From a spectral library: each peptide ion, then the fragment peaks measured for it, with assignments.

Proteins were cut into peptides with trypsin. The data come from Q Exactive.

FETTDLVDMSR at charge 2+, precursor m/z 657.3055
102.055[7](E immonium) 109.029[2] 120.081[100](F immonium) 127.039[3] 129.102[2] 130.087[3] 136.076[2] 175.106[3](int(TT-CO)) 175.120[13](y1) 185.092[9](int(TT-H2O))
186.091[8] 201.123[7](int(DL-CO)) 203.103[4](int(TT)) 229.118[3](int(DL)) 245.126[3](y2-NH3) 249.123[68](a2) 262.150[3](y2) 277.118[48](b2) 279.134[9] 296.122[2]
300.118[7](int(TTD-H2O)) 318.129[7](int(TTD)) 328.187[2](int(DLV)) 360.156[3](b3-H2O) 393.190[38](y3) 401.243[3] 403.221[2] 431.215[7](int(TTDL)) 486.298[3] 491.196[3](y4-NH3)
501.240[3] 508.218[34](y4) 571.347[8] 607.285[36](y5) 639.393[4] 647.905[4] 720.260[3] 720.371[45](y6) 814.416[17] 818.375[4](y7-NH3)
835.396[33](y7) 936.444[27](y8) 993.460[3] 1019.487[3](y9-H2O) 1037.491[53](y9) 1039.488[7] 1148.516[3](y10-H2O) 1166.524[7](y10)
Confidence: 0.99

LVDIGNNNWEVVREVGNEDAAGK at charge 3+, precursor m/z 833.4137
120.081[6] 127.039[5] 129.102[29](y1-H2O) 130.086[9](y1-NH3) 136.076[8] 141.102[4] 147.113[12](y1) 159.092[6](W immonium) 169.097[4] 171.113[4](int(IG))
172.072[5](int(GN)) 173.128[4] 183.113[6] 185.165[100](a2) 186.124[13](y2-H2O) 187.058[6] 187.108[5](y2-NH3) 201.123[45](int(DI-CO)) 204.134[40](y2) 205.071[4]
213.160[41](b2) 215.102[5](int(VD)) 229.093[4](int(NN)) 229.119[10](int(DI)) 244.093[6](int(NE)) 275.171[30](y3) 286.141[5](int(DIG)) 311.135[6] 328.187[74](b3) 346.209[32](y4)
385.211[4](int(VDIG)) 413.276[6] 426.161[14] 461.234[11](y5) 573.280[4](y11(2+)) 590.280[5](y6) 672.349[5](y13(2+)) 704.318[4](y7) 736.866[6](y14(2+)) 761.341[14](y8)
800.351[4] 829.910[7](y15(2+)) 860.417[4](y9) 886.933[4](y16(2+)) 899.418[4] 923.455[6] 943.956[5](y17(2+)) 998.489[4] 1000.972[5](y18(2+)) 1020.974[5](y19-NH3(2+))
1029.484[17](y19(2+)) 1036.542[8] 1086.028[4](y20(2+)) 1127.540[5](y11-H2O) 1135.561[6] 1143.545[7](y21(2+)) 1145.555[6](y11) 1198.566[5] 1244.627[5](y12) 1297.650[3]
1343.691[5](y13) 1472.738[4](y14) 1712.762[3] 1713.771[4]
Confidence: 0.99

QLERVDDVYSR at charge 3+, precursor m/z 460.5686
120.081[28] 129.066[7] 129.102[29] 130.061[7] 136.076[57](Y immonium) 141.066[6] 158.092[17](y1-NH3) 173.128[8] 175.119[52](y1) 187.108[8](int(VD-CO))
196.144[41] 197.128[39] 201.123[5] 214.154[9](a2) 215.102[6](int(VD)) 215.139[4] 216.244[5] 216.270[5] 217.083[6] 217.134[4]
223.106[5] 224.139[10](b2-H2O) 225.122[10](b2-NH3) 226.118[5] 231.061[4](int(DD)) 245.124[24](y2-NH3) 251.110[8] 255.145[11](b4-H2O(2+)) 262.151[40](y2) 269.124[8]
286.151[6](int(ER)) 354.173[5] 362.193[21](b6-H2O(2+)) 371.202[12](b6(2+)) 390.178[4] 407.203[8](y3-H2O) 408.188[12](y3-NH3) 419.706[31](b7-H2O(2+)) 425.214[100](y3) 454.565[16](precursor-H2O(3+))
482.266[4] 486.230[11](int(RVDD)) 492.256[11] 493.246[4] 500.245[11](int(ERVD)) 505.257[12](y8(2+)) 510.267[33](b4-NH3) 524.282[46](y4) 560.771[7](y9-H2O(2+)) 569.778[24](y9(2+))
581.345[5] 609.335[5](b5-NH3) 615.272[13] 626.319[10](y10(2+)) 639.309[29](y5) 724.362[19](b6-NH3) 728.358[6] 754.335[13](y6) 767.404[8] 821.375[9]
838.408[8](b7-H2O) 839.390[64](b7-NH3) 853.404[7](y7) 937.474[4](b8-H2O)
Confidence: 0.99

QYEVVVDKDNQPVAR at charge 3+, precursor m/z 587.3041
120.081[10] 129.066[4] 129.102[68] 136.076[34](Y immonium) 169.133[9](int(PV-CO)) 171.149[35](int(VV-CO)) 173.128[7] 175.119[32](y1) 183.113[12] 197.129[7](int(PV))
199.144[18](int(VV)) 201.123[21](int(EV-CO)) 202.086[12] 209.092[7] 216.967[5] 219.113[7] 226.119[23](int(QP)) 229.116[18](int(EV)) 233.165[4] 244.129[17](int(DK))
246.124[41] 246.156[15](y2) 247.107[73] 264.134[25](a2) 274.119[24](b2-H2O) 275.101[27](b2-NH3) 292.130[7](b2) 293.111[8](int(YE)) 310.176[5](int(EVV-H2O)) 328.188[7](int(EVV))
341.147[7] 345.225[9](y3) 359.157[7](int(DKD)) 376.149[7] 403.161[26](b3-H2O) 404.145[31](b3-NH3) 421.170[7](b3) 425.252[10](y4-NH3) 442.277[100](y4) 455.741[6](y8-NH3(2+))
458.222[6](int(VDKD)) 464.254[19](y8(2+)) 474.238[6] 475.223[7] 502.230[28](b4-H2O) 503.223[13] 521.767[15](y9(2+)) 553.312[11](y5-NH3) 562.791[5](y10-NH3(2+)) 570.335[14](y5)
571.298[12](y10(2+)) 601.297[18](b5-H2O) 616.292[5] 620.834[8](y11(2+)) 667.356[8](y6-NH3) 684.379[45](y6) 700.359[6] 782.377[10](y7-NH3) 799.404[55](y7) 815.386[8](b7-H2O)
927.500[20](y8) 1025.508[6](y9-NH3) 1042.526[30](y9) 1141.598[11](y10)
Confidence: 0.99